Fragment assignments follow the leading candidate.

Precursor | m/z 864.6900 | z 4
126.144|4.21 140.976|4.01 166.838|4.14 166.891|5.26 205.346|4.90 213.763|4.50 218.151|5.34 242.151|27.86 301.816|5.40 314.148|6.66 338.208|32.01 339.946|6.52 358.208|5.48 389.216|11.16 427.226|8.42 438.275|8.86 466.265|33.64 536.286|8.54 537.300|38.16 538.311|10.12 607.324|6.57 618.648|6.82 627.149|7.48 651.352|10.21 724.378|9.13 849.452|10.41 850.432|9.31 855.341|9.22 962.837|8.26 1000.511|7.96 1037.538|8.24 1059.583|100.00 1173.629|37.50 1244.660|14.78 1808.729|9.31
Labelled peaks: 218.151 (y2 +AK), 389.216 (y4 +GN), 536.286 (y5 +F), 607.324 (y6 +A), 849.452 (y8 +LE), 1059.583 (y10 +PL), 1173.629 (y11 +N), 1244.660 (y12 +A), 438.275 (NPLL internal)
Call: RYLTESYGTGQDIDDRIVEANPLLEAFGNAK
Probability: 0.90
Elemental formula: C151H235N41O52; Mass error: +8.8 ppm; Share of listed intensity explained: 41%; Protein: Unconventional myosin-VI (MYO6, Q9UM54); Order not shown by the fragments: R1-E19, P22-L23, L24-E25, G28-N29, A30-K31

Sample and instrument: Taxonomy: Homo sapiens. Conditions of this sample: run type: fraction series; strain: HEK293; material: cells; dose: 25 µg peptide; fraction: 03. Fragmentation was done with HCD.